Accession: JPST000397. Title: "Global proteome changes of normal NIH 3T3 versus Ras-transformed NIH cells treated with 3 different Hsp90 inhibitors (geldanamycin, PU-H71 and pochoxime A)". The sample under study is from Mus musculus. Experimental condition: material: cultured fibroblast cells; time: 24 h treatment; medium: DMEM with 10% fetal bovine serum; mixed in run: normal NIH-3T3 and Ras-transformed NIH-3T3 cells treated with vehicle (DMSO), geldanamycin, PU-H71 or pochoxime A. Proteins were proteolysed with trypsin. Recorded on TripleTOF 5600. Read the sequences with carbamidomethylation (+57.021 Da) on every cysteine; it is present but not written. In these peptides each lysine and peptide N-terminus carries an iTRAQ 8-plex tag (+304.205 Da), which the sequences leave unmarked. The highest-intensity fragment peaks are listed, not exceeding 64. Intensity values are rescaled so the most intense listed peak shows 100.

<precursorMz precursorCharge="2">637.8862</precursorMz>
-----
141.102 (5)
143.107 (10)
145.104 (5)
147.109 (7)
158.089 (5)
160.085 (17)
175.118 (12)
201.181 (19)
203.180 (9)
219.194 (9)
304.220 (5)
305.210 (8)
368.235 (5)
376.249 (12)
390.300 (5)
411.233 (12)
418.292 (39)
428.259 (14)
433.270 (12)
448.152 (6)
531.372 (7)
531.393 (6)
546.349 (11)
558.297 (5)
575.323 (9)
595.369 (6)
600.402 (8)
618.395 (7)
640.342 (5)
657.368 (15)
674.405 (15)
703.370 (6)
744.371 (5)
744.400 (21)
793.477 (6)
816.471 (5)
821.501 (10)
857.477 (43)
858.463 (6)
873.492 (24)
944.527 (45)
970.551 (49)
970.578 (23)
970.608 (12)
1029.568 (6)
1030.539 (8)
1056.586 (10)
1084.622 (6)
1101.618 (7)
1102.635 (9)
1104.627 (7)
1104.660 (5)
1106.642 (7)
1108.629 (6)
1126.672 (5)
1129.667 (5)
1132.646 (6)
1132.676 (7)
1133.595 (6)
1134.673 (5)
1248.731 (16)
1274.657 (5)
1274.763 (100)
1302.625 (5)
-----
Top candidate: LLSPIASNR
Confidence in the match: almost certain
Modified residues: only the fixed ones | Formula: C49[13C]7H99N16[15N]O16 | Calculated mass: 1273.7661 Da | Precursor mass error: -6.5 ppm | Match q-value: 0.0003 | Observed mass: 1273.758 Da | Residues the ladder does not order: P4-N8
Assignments: 158.09 [y1-NH3]; 175.12 [y1]; 305.21 [intact tag]; 390.30 [a1]; 418.29 [b1]; 531.37 [b2]; 600.40 [b3-H2O]; 640.34 [y6-NH3]; 657.37 [y6]; 744.40 [y7]; 857.48 [y8]; 1274.76 [parent]